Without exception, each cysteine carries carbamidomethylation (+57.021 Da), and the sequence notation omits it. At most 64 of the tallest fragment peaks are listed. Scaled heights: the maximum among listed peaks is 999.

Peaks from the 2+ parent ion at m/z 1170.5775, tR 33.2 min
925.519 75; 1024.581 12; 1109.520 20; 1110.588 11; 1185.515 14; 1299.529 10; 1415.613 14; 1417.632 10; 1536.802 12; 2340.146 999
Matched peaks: y9 (925.519), y10 +V (1024.581), y15 (1536.802), b11 (1185.515), b13 +MV (1415.613), b12-NH3 (1299.529)
Sequences that fit:
1. GQE[Methyl]CVDTGNPIMVPVGPETLGR - 0.25
2. GQECVD[Methyl]TGNPIMVPVGPETLGR - 0.15
3. none of these - 0.60
The fragments leave the site open.
Observed mass: 2339.140 Da

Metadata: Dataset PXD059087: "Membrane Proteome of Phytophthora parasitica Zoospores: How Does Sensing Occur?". The material is from Phytophthora nicotianae. For digestion, trypsin was used. Mass spectrometer: timsTOF Pro.